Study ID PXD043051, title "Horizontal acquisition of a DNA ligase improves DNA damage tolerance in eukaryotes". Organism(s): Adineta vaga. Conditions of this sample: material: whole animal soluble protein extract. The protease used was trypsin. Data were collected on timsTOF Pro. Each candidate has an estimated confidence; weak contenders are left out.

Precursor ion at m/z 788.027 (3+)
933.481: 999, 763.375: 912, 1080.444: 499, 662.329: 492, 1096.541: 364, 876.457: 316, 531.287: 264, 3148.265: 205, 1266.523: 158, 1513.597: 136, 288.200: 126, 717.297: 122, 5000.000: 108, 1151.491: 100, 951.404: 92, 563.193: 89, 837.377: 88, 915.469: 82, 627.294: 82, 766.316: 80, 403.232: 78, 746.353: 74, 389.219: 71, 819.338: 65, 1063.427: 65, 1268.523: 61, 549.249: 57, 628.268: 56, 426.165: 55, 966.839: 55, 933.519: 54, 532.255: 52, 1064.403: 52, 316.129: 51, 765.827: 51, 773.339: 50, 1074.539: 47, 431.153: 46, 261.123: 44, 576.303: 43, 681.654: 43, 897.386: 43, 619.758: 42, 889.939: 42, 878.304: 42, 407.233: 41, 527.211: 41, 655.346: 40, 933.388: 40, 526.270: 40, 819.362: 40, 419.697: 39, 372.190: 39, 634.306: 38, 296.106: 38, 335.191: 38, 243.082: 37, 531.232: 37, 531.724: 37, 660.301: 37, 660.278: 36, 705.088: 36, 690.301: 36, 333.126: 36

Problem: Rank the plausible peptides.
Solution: QLFC(+57.02)WTDEWYGLTMQDIR
Confidence: 99%

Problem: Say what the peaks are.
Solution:
* 933.481 = y8
* 763.375 = y6
* 1080.444 = b8
* 662.329 = y5
* 1096.541 = y9
* 876.457 = y7
* 531.287 = y4
* 1266.523 = b9
* 288.200 = y2
* 951.404 = b7
* 563.193 = C(+57.02)WTD internal
* 915.469 = y8-H2O
* 403.232 = y3
* 746.353 = y6-NH3
* 389.219 = b3
* 819.338 = b6-NH3
* 1063.427 = b8-NH3
* 549.249 = b4
* 316.129 = EW internal
* 431.153 = DEW internal
* 933.388 = b7-H2O
* 372.190 = b3-NH3
* 531.232 = b4-H2O

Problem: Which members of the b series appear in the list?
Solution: b3, b4, b7, b8 and b9.

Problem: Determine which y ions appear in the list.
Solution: y2, y3, y4, y5, y6, y7, y8 and y9.

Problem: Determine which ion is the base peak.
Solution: Ion y8 is the peak at m/z 933.481: the last 8 residues (GLTMQDIR), charge 1+.

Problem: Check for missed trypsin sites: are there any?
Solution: No missed sites.